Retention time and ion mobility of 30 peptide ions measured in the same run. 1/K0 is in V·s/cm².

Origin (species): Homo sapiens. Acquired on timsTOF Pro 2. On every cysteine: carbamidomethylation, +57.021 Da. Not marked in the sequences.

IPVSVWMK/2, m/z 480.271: 64.6 min, 1/K0 0.853
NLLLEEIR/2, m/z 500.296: 68.4 min, 1/K0 0.898
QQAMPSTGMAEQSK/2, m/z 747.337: 37.3 min, 1/K0 1.028
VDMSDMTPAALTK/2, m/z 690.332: 67.8 min, 1/K0 0.998
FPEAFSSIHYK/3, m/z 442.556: 59.2 min, 1/K0 0.808
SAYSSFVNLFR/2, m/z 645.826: 85.1 min, 1/K0 0.956
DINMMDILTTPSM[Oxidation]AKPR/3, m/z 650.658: 80.5 min, 1/K0 0.966
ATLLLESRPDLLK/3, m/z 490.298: 69.4 min, 1/K0 0.858
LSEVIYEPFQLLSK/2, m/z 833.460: 94.0 min, 1/K0 1.095
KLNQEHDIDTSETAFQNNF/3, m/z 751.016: 60.1 min, 1/K0 0.925
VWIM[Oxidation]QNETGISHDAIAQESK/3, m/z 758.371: 57.6 min, 1/K0 0.964
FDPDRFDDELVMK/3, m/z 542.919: 70.4 min, 1/K0 0.801
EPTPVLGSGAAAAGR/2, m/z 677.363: 47.0 min, 1/K0 0.979
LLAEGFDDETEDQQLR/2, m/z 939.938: 65.2 min, 1/K0 1.186
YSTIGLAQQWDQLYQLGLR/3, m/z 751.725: 99.3 min, 1/K0 0.970
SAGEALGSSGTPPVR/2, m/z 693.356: 42.2 min, 1/K0 0.990
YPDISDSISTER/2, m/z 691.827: 57.3 min, 1/K0 0.992
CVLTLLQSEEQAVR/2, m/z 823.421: 78.2 min, 1/K0 1.087
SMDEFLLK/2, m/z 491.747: 67.1 min, 1/K0 0.850
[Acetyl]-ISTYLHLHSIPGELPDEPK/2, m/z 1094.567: 70.5 min, 1/K0 1.289
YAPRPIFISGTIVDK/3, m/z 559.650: 67.2 min, 1/K0 0.838
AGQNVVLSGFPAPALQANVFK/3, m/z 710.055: 90.7 min, 1/K0 0.912
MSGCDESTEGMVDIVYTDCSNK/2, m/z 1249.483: 69.6 min, 1/K0 1.285
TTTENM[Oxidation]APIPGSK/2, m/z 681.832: 35.7 min, 1/K0 0.972
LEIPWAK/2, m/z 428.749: 67.3 min, 1/K0 0.811
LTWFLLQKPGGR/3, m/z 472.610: 76.1 min, 1/K0 0.808
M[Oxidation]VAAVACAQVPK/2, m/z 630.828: 44.6 min, 1/K0 0.958
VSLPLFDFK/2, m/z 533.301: 88.5 min, 1/K0 0.867
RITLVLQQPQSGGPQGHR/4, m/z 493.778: 46.0 min, 1/K0 0.831
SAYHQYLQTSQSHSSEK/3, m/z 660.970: 27.3 min, 1/K0 0.916